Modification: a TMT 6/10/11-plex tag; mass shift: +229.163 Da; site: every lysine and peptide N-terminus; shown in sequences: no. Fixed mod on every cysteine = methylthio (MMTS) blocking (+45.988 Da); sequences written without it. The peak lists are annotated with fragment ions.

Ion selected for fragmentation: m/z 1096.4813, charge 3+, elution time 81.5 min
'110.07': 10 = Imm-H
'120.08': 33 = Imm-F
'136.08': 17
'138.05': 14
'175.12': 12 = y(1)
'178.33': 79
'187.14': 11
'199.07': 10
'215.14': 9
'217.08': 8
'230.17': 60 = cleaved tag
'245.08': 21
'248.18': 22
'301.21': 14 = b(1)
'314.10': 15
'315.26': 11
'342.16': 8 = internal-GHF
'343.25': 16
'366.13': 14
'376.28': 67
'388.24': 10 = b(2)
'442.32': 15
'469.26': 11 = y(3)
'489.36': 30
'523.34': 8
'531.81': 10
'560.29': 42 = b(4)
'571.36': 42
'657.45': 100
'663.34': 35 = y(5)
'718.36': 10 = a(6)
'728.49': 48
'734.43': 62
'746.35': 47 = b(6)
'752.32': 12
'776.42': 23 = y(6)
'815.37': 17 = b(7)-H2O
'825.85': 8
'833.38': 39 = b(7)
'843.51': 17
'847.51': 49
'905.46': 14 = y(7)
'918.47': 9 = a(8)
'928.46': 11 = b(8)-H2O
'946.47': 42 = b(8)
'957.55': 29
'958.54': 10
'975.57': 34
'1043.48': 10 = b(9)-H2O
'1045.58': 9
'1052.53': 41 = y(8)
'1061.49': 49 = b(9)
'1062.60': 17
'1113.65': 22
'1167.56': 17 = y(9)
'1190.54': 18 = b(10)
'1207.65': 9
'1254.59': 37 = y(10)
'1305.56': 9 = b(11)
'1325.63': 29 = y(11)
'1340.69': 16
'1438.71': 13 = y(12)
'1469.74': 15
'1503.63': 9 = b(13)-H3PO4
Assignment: ASGDGESLDEDS(ph)EFTLASDFEIGHFFR, 0.90; alternatively ASGDGESLDEDSEFT(ph)LASDFEIGHFFR, 0.05
Same sequence; the site is what is uncertain.
Chemical formula: C138[13C]4H205N33[15N]O54P
Calculated mass: 3286.4183 Da
Explained intensity: 44%
Bonds covered: 19 of 26
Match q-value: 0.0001
Protein: Nucleosome assembly protein 1-like 4 (Nap1l4, Q78ZA7)
Protein positions: 298-324
Neutral mass: 3286.422 Da
Stretches of unproven order: G3-D4, G5-E6, S12-T15, G23-H24
Probable second peptide in the scan: IVEYLQSYDEITAM(ox)TGDGVNDAPALK, 3+, precursor 1096.56. Ions: 376.28 = y(1); 442.32 = b(2); 489.36 = y(2); 571.36 = b(3); 657.45 = y(4); 728.49 = y(5); 734.43 = b(4); 843.51 = y(6); 847.51 = b(5); 957.55 = y(7); 975.57 = b(6); 1062.60 = b(7); 1113.65 = y(9); 1340.69 = b(9); 1469.74 = b(10)

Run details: Species sampled: Mus musculus. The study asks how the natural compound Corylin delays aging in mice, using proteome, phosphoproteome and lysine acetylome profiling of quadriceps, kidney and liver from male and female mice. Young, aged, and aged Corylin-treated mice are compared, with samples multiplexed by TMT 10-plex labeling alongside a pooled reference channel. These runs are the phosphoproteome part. Recorded for this sample: strain: C57BL/6J; material: quadriceps muscle; extract: TiO2 phosphopeptide enrichment (acetyl-lysine flow-through); sex: male; mixed groups: young, aged, aged + Corylin, pooled reference. The peptides result from digestion with trypsin. Instrument for these spectra: Orbitrap Fusion Lumos.